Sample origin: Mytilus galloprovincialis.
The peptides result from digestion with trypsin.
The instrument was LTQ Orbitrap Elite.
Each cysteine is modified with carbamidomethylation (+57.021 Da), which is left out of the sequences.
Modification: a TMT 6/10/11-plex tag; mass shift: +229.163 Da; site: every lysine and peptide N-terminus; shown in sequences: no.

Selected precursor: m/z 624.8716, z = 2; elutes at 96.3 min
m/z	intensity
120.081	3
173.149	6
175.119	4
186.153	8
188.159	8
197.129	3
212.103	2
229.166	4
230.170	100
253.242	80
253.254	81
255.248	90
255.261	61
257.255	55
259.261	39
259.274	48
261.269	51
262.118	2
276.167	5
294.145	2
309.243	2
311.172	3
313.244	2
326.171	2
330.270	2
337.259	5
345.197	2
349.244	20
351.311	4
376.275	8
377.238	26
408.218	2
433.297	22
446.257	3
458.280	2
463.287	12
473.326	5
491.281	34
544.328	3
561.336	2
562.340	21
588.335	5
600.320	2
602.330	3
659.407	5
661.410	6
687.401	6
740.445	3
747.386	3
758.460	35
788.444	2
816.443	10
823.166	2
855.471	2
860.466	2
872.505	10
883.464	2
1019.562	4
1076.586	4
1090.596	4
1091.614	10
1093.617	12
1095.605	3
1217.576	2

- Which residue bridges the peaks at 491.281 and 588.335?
  Observed difference: 97.054. Matching residue: proline (P). Residue mass: 97.053.

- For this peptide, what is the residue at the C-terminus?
  Residue: lysine (K).

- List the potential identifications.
  FNPVEGK
Confidence: confident, 99%
Other possibilities: n/a

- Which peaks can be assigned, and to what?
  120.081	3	immonium F
173.149	6	?
175.119	4	?
186.153	8	?
188.159	8	?
197.129	3	?
212.103	2	?
229.166	4	?
230.170	100	whole tag
253.242	80	?
253.254	81	?
255.248	90	?
255.261	61	?
257.255	55	?
259.261	39	?
259.274	48	?
261.269	51	?
262.118	2	?
276.167	5	?
294.145	2	?
309.243	2	?
311.172	3	internal NPV
313.244	2	?
326.171	2	internal PVE
330.270	2	?
337.259	5	?
345.197	2	?
349.244	20	a1
351.311	4	?
376.275	8	y1
377.238	26	b1
408.218	2	?
433.297	22	y2
446.257	3	?
458.280	2	?
463.287	12	a2
473.326	5	?
491.281	34	b2
544.328	3	y3-H2O
561.336	2	?
562.340	21	y3
588.335	5	b3
600.320	2	?
602.330	3	?
659.407	5	a4
661.410	6	y4
687.401	6	b4
740.445	3	y5-H2O
747.386	3	?
758.460	35	y5
788.444	2	a5
816.443	10	b5
823.166	2	?
855.471	2	?
860.466	2	?
872.505	10	y6
883.464	2	?
1019.562	4	?
1076.586	4	?
1090.596	4	?
1091.614	10	?
1093.617	12	?
1095.605	3	?
1217.576	2	?

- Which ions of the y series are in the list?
  y1, y2, y3, y4, y5 and y6.